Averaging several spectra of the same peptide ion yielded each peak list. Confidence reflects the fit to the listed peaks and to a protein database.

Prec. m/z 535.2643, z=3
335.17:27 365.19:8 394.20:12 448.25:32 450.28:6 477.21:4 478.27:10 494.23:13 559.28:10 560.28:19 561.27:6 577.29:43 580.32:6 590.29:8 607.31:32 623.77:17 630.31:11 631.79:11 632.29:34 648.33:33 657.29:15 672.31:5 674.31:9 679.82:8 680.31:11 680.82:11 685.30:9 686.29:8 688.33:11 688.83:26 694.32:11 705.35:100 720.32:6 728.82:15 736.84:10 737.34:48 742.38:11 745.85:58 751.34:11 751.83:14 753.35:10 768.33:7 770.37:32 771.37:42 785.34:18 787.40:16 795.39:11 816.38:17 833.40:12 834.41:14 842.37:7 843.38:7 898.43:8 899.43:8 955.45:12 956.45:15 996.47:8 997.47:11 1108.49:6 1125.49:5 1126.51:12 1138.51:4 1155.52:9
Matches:
1) LNIHEYQ(+0.98)GAELMGK [99%]
PTMs: deamidation on Q7 | Calculated monoisotopic mass: 1602.7712 Da | Stretches of unproven order: M12-K14
Fragment matches: 335.17 y3, 365.19 internal NIH, 448.25 y4, 450.28 a4, 478.27 b4, 494.23 internal NIHE, 559.28 y5-H2O, 560.28 y5-NH3, 577.29 y5, 590.29 b5-NH3, 607.31 b5, 623.77 y11-NH3^2, 630.31 y6-H2O, 632.29 y11^2, 648.33 y6, 679.82 y12-H2O^2, 680.31 y12-NH3^2, 680.82 y12-NH3^2 iso1, 688.33 y7-NH3, 688.83 y12^2, 705.35 y7, 720.32 b13-H2O^2, 736.84 y13-H2O^2, 737.34 y13-NH3^2, 742.38 a6, 745.85 y13^2, 753.35 b6-NH3, 770.37 b6, 816.38 y8-H2O, 834.41 y8, 899.43 b7, 956.45 b8, 997.47 y9, 1108.49 y10-H2O, 1126.51 y10, 1138.51 b10-H2O

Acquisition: The sample material stems from Zea mays. The data were collected using CID fragmentation.